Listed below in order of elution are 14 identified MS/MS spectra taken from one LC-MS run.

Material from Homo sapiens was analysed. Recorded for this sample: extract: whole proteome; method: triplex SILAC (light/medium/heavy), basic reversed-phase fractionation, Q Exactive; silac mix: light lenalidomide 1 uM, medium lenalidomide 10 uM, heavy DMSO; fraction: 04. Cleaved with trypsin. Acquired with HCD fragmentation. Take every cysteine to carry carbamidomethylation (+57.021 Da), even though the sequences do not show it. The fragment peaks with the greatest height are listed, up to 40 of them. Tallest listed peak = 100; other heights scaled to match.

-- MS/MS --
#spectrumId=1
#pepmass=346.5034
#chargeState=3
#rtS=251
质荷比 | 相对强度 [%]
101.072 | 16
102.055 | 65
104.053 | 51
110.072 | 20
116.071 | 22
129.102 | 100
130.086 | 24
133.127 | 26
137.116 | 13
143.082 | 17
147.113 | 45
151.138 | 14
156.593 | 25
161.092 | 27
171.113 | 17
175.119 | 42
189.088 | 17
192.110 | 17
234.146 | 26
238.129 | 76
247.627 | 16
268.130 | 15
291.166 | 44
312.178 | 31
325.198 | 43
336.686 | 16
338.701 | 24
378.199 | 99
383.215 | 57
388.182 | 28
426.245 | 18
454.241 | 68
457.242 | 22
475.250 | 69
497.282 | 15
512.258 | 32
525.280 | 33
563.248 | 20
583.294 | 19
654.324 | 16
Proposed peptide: MKESSPSGSK (confidence 99%)
Calculated mass: 1036.4859 Da
Order not shown by the fragments: M1-S5
Peak assignments: y1+ at 147.113 | y2+ at 234.146 | y3+ at 291.166 | y4+ at 378.199 | y5+ at 475.250 | y5++ at 238.129 | b5+ at 563.248 | y1-H2O+ at 129.102 | y1-NH3+ at 130.086 | y5-H2O+ at 457.242 | E immonium at 102.055 | M immonium at 104.053

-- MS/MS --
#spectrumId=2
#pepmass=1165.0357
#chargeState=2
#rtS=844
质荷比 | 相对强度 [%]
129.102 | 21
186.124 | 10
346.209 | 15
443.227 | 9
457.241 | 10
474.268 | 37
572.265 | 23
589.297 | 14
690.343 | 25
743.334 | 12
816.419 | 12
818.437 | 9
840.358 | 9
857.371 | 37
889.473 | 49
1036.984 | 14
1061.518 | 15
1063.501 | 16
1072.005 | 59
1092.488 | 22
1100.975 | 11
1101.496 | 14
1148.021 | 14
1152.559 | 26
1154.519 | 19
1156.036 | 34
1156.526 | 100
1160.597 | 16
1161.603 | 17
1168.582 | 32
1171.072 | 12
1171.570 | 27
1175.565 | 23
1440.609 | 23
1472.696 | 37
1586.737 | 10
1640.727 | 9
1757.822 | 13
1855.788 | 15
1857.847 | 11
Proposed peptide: ADAGKEGNNPAENGDAKTDQAQK (confidence 99%)
Calculated mass: 2328.0578 Da
Order not shown by the fragments: A1-D2, A3-K5, G7-N8, P10-E12, G14-D15, A21-K23
Peak assignments: y3+ at 346.209 | y4+ at 474.268 | y5+ at 589.297 | y6+ at 690.343 | y7+ at 818.437 | y8+ at 889.473 | y10+ at 1061.518 | y11+ at 1175.565 | y14+ at 1472.696 | y15+ at 1586.737 | y17+ at 1757.822 | y21++ at 1072.005 | b5+ at 443.227 | b6+ at 572.265 | b8+ at 743.334 | b9+ at 857.371 | b12+ at 1154.519 | b15+ at 1440.609 | b19+ at 1855.788 | y1-H2O+ at 129.102 | y4-NH3+ at 457.241 | y21-NH3++ at 1063.501 | b9-NH3+ at 840.358 | parent-H2O++ at 1156.036 | parent-NH3++ at 1156.526 | GK internal at 186.124

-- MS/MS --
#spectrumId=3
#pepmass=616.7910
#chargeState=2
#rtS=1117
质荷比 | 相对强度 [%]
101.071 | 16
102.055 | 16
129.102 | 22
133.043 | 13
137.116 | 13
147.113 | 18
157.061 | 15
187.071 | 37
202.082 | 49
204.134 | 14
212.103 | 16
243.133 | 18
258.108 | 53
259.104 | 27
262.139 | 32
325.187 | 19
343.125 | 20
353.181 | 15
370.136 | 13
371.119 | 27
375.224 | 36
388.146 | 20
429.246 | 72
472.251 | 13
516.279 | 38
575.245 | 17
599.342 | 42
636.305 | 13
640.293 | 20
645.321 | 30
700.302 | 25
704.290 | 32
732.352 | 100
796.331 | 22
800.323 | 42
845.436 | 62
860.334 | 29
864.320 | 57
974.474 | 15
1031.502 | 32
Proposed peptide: SNGELSESPGAGK (confidence 99%)
Calculated mass: 1231.5681 Da
Order not shown by the fragments: S1-N2, P9-A11
Peak assignments: y1+ at 147.113 | y2+ at 204.134 | y5+ at 429.246 | y6+ at 516.279 | y7+ at 645.321 | y8+ at 732.352 | y9+ at 845.436 | y10+ at 974.474 | y11+ at 1031.502 | b2+ at 202.082 | b3+ at 259.104 | b4+ at 388.146 | y1-H2O+ at 129.102 | b4-H2O+ at 370.136 | b4-NH3+ at 371.119 | GE internal at 187.071 | EL internal at 243.133 | E immonium at 102.055

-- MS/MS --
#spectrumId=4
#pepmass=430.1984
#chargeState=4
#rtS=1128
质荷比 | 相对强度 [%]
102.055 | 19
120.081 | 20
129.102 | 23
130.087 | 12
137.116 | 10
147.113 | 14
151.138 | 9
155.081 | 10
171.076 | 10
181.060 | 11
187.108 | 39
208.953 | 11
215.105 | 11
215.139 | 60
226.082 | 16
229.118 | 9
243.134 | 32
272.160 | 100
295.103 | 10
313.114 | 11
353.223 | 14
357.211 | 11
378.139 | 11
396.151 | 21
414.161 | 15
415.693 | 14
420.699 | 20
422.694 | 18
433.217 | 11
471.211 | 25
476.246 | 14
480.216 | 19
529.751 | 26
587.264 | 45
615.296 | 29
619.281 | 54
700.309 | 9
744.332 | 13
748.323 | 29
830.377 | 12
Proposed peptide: ENSTLDVECHEKEK (confidence 90%)
Calculated mass: 1716.7625 Da
Order not shown by the fragments: E1-L5, C9-E13
Peak assignments: y1+ at 147.113 | y6+ at 830.377 | y6++ at 415.693 | y7++ at 480.216 | y8++ at 529.751 | y9++ at 587.264 | y1-H2O+ at 129.102 | y1-NH3+ at 130.087 | y7-H2O++ at 471.211 | b2-H2O+ at 226.082 | b3-H2O+ at 313.114 | b4-H2O+ at 414.161 | a1+ at 102.055

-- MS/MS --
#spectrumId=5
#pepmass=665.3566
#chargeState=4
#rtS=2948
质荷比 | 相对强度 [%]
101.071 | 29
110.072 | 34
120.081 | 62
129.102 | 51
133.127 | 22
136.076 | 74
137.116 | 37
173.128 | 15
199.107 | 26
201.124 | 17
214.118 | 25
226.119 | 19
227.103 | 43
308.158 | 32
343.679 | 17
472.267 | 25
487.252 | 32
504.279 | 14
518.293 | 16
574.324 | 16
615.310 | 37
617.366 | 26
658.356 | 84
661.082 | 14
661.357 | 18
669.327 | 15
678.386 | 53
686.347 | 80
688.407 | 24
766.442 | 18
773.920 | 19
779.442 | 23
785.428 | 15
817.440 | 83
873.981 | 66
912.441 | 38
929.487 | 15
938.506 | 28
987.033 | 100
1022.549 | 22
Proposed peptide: DKGSVQAPEISSNSIKDTLAVNEKK (confidence 90%)
Calculated mass: 2657.3872 Da
Order not shown by the fragments: D1-V5, S12-A20, N22-K25
Peak assignments: y4+ at 518.293 | y5+ at 617.366 | y14++ at 773.920 | y15++ at 817.440 | y16++ at 873.981 | y17++ at 938.506 | y18++ at 987.033 | y18+++ at 658.356 | y19++ at 1022.549 | b5+ at 487.252 | b6+ at 615.310 | b6++ at 308.158 | b7+ at 686.347 | b7++ at 343.679 | b9+ at 912.441 | y1-H2O+ at 129.102 | b2-H2O+ at 226.119 | b2-NH3+ at 227.103 | b7-NH3+ at 669.327 | IS-CO internal at 173.128 | IS internal at 201.124 | VN internal at 214.118 | Q immonium at 101.071

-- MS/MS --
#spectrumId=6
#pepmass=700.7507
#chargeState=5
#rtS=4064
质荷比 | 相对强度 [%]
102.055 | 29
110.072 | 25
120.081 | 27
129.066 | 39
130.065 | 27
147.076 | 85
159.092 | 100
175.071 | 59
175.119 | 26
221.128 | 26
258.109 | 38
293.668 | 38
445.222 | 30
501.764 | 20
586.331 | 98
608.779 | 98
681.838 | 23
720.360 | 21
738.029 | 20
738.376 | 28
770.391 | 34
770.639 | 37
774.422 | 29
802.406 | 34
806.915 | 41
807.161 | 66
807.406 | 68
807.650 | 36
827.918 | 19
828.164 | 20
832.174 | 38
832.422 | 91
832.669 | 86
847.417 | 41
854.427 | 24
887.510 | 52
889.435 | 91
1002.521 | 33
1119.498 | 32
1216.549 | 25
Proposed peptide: SSTFLSHSISNQANVHQSVISSWLSTDPAKDR (confidence 90%)
Calculated mass: 3498.7128 Da
Order not shown by the fragments: T3-I9, S10-V19, S21-W23, T26-D27, P28-D31
Peak assignments: y1+ at 175.119 | y5+ at 586.331 | y5++ at 293.668 | y7+ at 802.406 | y8+ at 889.435 | y8++ at 445.222 | y9+ at 1002.521 | y9++ at 501.764 | y12++ at 681.838 | y13++ at 738.376 | y23+++ at 847.417 | b2+ at 175.071 | b3-H2O+ at 258.109 | a2+ at 147.076 | H immonium at 110.072 | F immonium at 120.081 | W immonium at 159.092
Looks chimeric with: SRLFVGNLPPDITEEEMR, charge 3, m/z 701.69; its peaks: b7+ at 774.422 | b8+ at 887.510 | y9+ at 1119.498 | y10+ at 1216.549

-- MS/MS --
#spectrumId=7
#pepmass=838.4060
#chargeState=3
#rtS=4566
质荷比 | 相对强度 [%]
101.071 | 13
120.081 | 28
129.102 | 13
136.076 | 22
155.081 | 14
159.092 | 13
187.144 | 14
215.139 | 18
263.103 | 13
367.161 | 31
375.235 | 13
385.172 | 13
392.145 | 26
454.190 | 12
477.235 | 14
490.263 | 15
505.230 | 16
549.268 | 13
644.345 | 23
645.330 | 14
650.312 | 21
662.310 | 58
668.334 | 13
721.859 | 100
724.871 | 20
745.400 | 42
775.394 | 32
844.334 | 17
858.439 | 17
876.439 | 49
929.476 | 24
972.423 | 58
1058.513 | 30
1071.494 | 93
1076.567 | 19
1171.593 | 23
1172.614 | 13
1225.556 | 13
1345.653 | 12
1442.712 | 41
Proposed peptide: VPFCGPGEQVPGPDSLTLGDDSIR (confidence 90%)
Calculated mass: 2512.1904 Da
Order not shown by the fragments: V1-Q9, P13-D14, S15-L16, G19-D20, S22-R24
Peak assignments: y3+ at 375.235 | y4+ at 490.263 | y6+ at 662.310 | y7+ at 775.394 | y8+ at 876.439 | y10+ at 1076.567 | y13+ at 1345.653 | y14+ at 1442.712 | y14++ at 721.859 | b9+ at 972.423 | b10+ at 1071.494 | b12+ at 1225.556 | y8-H2O+ at 858.439 | GP internal at 155.081 | LT-CO internal at 187.144 | LT internal at 215.139 | PGPD internal at 367.161 | PGPDS internal at 454.190 | Q immonium at 101.071 | F immonium at 120.081

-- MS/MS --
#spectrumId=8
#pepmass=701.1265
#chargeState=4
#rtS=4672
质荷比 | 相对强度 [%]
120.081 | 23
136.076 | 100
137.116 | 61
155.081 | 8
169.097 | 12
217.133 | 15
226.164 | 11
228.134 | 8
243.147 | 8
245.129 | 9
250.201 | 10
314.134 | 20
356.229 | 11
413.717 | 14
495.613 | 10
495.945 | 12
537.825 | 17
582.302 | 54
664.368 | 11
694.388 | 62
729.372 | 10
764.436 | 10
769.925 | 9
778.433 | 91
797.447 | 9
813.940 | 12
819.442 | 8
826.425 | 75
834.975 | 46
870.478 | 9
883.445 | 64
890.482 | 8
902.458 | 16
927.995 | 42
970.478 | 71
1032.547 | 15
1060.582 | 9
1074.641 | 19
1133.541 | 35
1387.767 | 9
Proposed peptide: NKLPRPAPSLPTDPALYSGPFPFYR (confidence 99%)
Calculated mass: 2800.4701 Da
Order not shown by the fragments: N1-K2, P4-L10, P11-D13, P22-R25
Peak assignments: y4+ at 582.302 | y5+ at 729.372 | y6+ at 826.425 | y6++ at 413.717 | y7+ at 883.445 | y8+ at 970.478 | y9+ at 1133.541 | b2+ at 243.147 | b3+ at 356.229 | b10+ at 1074.641 | b10++ at 537.825 | b13+ at 1387.767 | b13++ at 694.388 | b14+++ at 495.613 | b15++ at 778.433 | b16++ at 834.975 | b15-NH3++ at 769.925 | GP internal at 155.081 | PA internal at 169.097 | PF-CO internal at 217.133 | PF internal at 245.129 | PTD internal at 314.134 | F immonium at 120.081 | Y immonium at 136.076 | b14+++ iso1 at 495.945

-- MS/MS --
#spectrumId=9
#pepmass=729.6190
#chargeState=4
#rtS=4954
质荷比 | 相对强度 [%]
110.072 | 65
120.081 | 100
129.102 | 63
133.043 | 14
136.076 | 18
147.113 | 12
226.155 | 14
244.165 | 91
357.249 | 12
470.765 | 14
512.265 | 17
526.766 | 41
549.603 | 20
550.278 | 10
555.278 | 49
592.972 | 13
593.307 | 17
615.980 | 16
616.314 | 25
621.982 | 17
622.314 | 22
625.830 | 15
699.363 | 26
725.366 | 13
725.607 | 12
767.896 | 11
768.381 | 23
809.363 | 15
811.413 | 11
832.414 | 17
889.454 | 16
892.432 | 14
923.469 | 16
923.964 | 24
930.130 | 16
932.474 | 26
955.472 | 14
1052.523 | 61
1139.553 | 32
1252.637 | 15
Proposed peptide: KIGRDQELYFFHELSPGSCFFLPK (confidence 99%)
Calculated mass: 2914.4476 Da
Order not shown by the fragments: K1-L8, Y9-F10, G17-S18, C19-F21
Peak assignments: y1+ at 147.113 | y2+ at 244.165 | y3+ at 357.249 | y6+ at 811.413 | y8+ at 955.472 | y9+ at 1052.523 | y9++ at 526.766 | y10+ at 1139.553 | y11+ at 1252.637 | b8++ at 470.765 | b10++ at 625.830 | b11++ at 699.363 | b12++ at 767.896 | b12+++ at 512.265 | b13++ at 832.414 | b13+++ at 555.278 | b14+++ at 592.972 | b15++ at 932.474 | b15+++ at 621.982 | y1-H2O+ at 129.102 | y2-H2O+ at 226.155 | b15-H2O++ at 923.469 | b15-NH3++ at 923.964 | parent-NH3++++ at 725.366 | H immonium at 110.072 | F immonium at 120.081 | C(cam) immonium at 133.043 | Y immonium at 136.076 | b14+++ iso1 at 593.307 | b15+++ iso1 at 622.314

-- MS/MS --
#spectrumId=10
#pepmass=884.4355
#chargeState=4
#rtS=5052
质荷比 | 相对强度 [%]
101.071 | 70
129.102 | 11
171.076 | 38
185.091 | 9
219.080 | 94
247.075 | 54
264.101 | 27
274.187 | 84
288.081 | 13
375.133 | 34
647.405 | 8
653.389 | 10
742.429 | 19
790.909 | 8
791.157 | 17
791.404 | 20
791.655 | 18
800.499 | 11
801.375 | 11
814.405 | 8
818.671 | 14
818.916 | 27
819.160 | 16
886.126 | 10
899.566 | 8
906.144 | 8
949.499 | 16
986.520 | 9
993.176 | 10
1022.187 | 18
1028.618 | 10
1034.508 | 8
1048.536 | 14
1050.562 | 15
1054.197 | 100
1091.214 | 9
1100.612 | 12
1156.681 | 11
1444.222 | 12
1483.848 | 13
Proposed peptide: DMQPSMESDMALVKDMELPTEKEVALVKDVR (confidence 90%)
Calculated mass: 3533.7126 Da
Order not shown by the fragments: D1-M2, P4-E7, S8-V13, D15-L18, P19-K22, A25-D29, V30-R31
Peak assignments: y2+ at 274.187 | y7+ at 800.499 | y8+ at 899.566 | y9+ at 1028.618 | y13+ at 1483.848 | y13++ at 742.429 | y17++ at 986.520 | y18++ at 1050.562 | y24+++ at 906.144 | y28+++ at 1054.197 | b2+ at 247.075 | b3+ at 375.133 | a2+ at 219.080 | PS internal at 185.091 | Q immonium at 101.071

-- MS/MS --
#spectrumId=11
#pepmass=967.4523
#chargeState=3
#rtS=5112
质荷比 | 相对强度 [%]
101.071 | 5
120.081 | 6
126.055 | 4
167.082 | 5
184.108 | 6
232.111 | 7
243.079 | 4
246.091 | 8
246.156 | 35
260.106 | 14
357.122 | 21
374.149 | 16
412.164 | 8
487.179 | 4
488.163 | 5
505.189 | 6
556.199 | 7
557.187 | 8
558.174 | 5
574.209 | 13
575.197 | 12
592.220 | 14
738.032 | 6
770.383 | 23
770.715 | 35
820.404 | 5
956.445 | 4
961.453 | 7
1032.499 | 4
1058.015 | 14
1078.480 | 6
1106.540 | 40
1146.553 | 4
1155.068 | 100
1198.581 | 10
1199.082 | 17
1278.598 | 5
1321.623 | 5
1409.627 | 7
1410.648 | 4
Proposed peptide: QMNMSPPPGNAGPVIMSIEEKMEADAR (confidence 90%)
Calculated mass: 2899.3337 Da
Order not shown by the fragments: Q1-M2, P8-I15, S17-I18, K21-D25, A26-R27
Peak assignments: y2+ at 246.156 | y7+ at 820.404 | y9+ at 1078.480 | y11+ at 1278.598 | y12+ at 1409.627 | y20++ at 1058.015 | y21++ at 1106.540 | y22++ at 1155.068 | y23++ at 1198.581 | b2+ at 260.106 | b3+ at 374.149 | b4+ at 505.189 | b5+ at 592.220 | y22-NH3++ at 1146.553 | b2-NH3+ at 243.079 | b3-NH3+ at 357.122 | b4-H2O+ at 487.179 | b4-NH3+ at 488.163 | b5-H2O+ at 574.209 | b5-NH3+ at 575.197 | a1+ at 101.071 | a2+ at 232.111 | parent-H2O+++ at 961.453 | MN internal at 246.091 | y23++ iso1 at 1199.082

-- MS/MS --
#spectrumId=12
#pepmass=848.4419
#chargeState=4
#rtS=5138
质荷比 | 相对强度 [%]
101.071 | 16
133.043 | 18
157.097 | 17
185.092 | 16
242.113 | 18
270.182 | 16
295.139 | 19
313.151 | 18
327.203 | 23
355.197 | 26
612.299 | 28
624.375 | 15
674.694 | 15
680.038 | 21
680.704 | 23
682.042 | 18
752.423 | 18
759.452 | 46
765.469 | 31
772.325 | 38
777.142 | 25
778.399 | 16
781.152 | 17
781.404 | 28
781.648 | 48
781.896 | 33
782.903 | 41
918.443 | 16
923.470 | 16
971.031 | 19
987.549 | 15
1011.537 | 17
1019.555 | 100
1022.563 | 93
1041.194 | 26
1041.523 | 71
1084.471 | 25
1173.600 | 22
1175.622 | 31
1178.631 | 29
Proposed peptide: VGIPSGLGAECPSQPPLHGIHIADNNPFNLLR (confidence 90%)
Calculated mass: 3389.7303 Da
Order not shown by the fragments: V1-G2, P4-L7, G8-A9, E10-C11, P12-Q14, P16-I22, A23-D24, P27-R32
Peak assignments: y6+ at 759.452 | y8+ at 987.549 | y10+ at 1173.600 | y17++ at 971.031 | y18++ at 1019.555 | y18+++ at 680.038 | y21++ at 1175.622 | y29+++ at 1041.194 | y29++++ at 781.152 | b2+ at 157.097 | b3+ at 270.182 | b7+ at 624.375 | b9+ at 752.423 | b11+ at 1041.523 | PSG internal at 242.113 | PSQ-H2O internal at 295.139 | PSQ internal at 313.151 | GIPS internal at 355.197 | Q immonium at 101.071 | C(cam) immonium at 133.043 | y29++++ iso1 at 781.404 | y29++++ iso2 at 781.648 | y29++++ iso3 at 781.896

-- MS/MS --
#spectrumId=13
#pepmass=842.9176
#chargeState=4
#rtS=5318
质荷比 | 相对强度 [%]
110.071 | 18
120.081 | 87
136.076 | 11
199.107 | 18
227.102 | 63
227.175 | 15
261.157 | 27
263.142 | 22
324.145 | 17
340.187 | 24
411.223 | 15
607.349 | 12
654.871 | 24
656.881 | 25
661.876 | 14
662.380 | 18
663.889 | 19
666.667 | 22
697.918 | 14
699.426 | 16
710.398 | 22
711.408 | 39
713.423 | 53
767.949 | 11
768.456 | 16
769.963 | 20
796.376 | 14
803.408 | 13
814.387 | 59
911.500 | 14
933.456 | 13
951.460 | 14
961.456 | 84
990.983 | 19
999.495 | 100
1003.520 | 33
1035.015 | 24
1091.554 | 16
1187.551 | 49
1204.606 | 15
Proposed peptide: HWLFTEFPELAPSQNQNHLKDWFLENK (confidence 90%)
Calculated mass: 3367.6414 Da
Order not shown by the fragments: H1-W2, L3-E6, P8-E9, P12-K20, D21-E25, N26-K27
Peak assignments: y2+ at 261.157 | y7+ at 951.460 | y16++ at 999.495 | y16+++ at 666.667 | y17++ at 1035.015 | y18++ at 1091.554 | y20++ at 1204.606 | y20+++ at 803.408 | b2+ at 324.145 | b6+ at 814.387 | b7+ at 961.456 | b9+ at 1187.551 | y7-H2O+ at 933.456 | y16-NH3++ at 990.983 | b6-H2O+ at 796.376 | PE-CO internal at 199.107 | PE internal at 227.102 | PEL internal at 340.187 | PELA internal at 411.223 | H immonium at 110.071 | F immonium at 120.081

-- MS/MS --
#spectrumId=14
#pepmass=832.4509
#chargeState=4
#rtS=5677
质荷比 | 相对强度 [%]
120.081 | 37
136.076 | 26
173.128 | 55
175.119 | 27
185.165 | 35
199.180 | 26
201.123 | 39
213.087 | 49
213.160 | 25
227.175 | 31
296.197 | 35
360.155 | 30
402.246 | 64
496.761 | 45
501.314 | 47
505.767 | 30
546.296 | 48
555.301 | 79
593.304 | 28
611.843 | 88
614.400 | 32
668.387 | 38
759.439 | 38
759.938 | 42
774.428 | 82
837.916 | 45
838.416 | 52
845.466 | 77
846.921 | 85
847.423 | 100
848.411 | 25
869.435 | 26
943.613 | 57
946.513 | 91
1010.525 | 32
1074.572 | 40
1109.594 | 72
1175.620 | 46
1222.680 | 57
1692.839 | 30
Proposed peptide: IIRGPEDQTVLLVTVPDFSATQTACLVNLR (confidence 99%)
Calculated mass: 3325.7704 Da
Order not shown by the fragments: R3-T9, V13-V15, P16-A20, N28-L29
Peak assignments: y1+ at 175.119 | y3+ at 402.246 | y4+ at 501.314 | y5+ at 614.400 | y6+ at 774.428 | y7+ at 845.466 | y8+ at 946.513 | y9+ at 1074.572 | y10+ at 1175.620 | y15+ at 1692.839 | y15++ at 846.921 | b2+ at 227.175 | b9+ at 1010.525 | b9++ at 505.767 | b10+ at 1109.594 | b10++ at 555.301 | b11+ at 1222.680 | b11++ at 611.843 | b12++ at 668.387 | y15-H2O++ at 837.916 | y15-NH3++ at 838.416 | b9-H2O++ at 496.761 | b10-H2O++ at 546.296 | b14-H2O++ at 759.439 | a2+ at 199.180 | TV-CO internal at 173.128 | VL-CO internal at 185.165 | TV internal at 201.123 | PD internal at 213.087 | VL internal at 213.160 | PDF internal at 360.155 | F immonium at 120.081 | b14-H2O++ iso1 at 759.938 | y15++ iso1 at 847.423